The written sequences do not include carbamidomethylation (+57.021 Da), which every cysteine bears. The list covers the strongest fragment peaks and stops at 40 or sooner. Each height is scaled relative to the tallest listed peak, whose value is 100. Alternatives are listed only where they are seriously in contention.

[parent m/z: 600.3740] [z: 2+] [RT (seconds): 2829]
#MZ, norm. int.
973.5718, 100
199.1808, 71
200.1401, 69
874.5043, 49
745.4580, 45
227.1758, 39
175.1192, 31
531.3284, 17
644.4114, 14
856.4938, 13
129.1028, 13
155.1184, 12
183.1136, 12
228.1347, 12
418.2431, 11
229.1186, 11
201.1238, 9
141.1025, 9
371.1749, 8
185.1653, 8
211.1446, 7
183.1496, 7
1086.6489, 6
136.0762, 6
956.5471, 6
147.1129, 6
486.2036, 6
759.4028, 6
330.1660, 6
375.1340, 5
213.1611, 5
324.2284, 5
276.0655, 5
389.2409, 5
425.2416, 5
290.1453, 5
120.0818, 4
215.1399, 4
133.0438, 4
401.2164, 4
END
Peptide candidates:
- IIVETLLKDR: 99%
PTMs: none
Monoisotopic mass: 1198.7285 Da
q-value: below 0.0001
Residues the ladder does not order: none
Annotated peaks:
y1 175.1192
internal IV-CO 185.1653
a2 199.1808
internal VE-CO 201.1238
internal IV 213.1611
internal TL 215.1399
b2 227.1758
internal VE 229.1186
y2 290.1453
internal VET 330.1660
y3-NH3 401.2164
y3 418.2431
y4 531.3284
y5 644.4114
y6 745.4580
y7-H2O 856.4938
y7 874.5043
y8-NH3 956.5471
y8 973.5718
y9 1086.6489

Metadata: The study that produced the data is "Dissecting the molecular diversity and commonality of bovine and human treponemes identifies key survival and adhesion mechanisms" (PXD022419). Protein cleavage by trypsin. Measurements were performed with Q Exactive as the instrument.